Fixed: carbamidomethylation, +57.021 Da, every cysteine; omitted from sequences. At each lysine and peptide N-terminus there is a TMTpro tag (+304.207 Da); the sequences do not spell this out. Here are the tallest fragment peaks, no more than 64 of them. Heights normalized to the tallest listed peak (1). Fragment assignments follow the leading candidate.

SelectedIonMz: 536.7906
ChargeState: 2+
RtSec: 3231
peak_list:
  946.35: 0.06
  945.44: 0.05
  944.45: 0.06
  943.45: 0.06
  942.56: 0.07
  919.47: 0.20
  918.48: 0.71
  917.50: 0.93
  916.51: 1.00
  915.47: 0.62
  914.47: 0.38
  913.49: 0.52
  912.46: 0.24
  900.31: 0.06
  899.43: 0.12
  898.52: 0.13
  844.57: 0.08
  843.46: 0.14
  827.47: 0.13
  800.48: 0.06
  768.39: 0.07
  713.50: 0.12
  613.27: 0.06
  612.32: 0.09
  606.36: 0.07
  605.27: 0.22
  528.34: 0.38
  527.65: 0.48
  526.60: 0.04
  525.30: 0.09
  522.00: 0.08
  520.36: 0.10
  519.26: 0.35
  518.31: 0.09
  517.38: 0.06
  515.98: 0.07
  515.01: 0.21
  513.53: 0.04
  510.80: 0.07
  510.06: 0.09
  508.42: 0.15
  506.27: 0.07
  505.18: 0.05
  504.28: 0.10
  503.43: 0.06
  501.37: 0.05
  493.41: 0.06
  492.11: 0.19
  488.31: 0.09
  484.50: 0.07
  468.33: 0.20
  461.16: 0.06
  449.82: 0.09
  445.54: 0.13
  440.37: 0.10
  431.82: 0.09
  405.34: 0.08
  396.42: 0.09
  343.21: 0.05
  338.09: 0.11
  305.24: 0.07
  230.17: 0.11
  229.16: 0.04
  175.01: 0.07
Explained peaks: y1 +R 175.01 | y6 605.27 | b1 +Y 468.33 | b2 +G 525.30 | b3 +S 612.32 | b4 +T 713.50 | b5 +N 827.47 | b6 +A 898.52 | y2-NH3 229.16 | y3-NH3 343.21 | a1 440.37 | p-H2O^2 527.65 | y6+i 606.36
Shortlist:
1) YGSTNAR | secure
Chemical formula: C39[13C]7H74N12[15N]2O15 | Calculated mass: 1071.5634 Da | Mass error: +3.1 ppm | Cleavages seen: 6 of 6 | Neutral mass: 1071.567 Da

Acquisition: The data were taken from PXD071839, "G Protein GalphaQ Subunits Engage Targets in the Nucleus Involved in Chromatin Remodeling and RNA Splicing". The sample originates from Homo sapiens. Enzyme: trypsin. Spectra from Orbitrap Fusion, fragmentation method CID. Fragment tolerance: 0.5 m/z.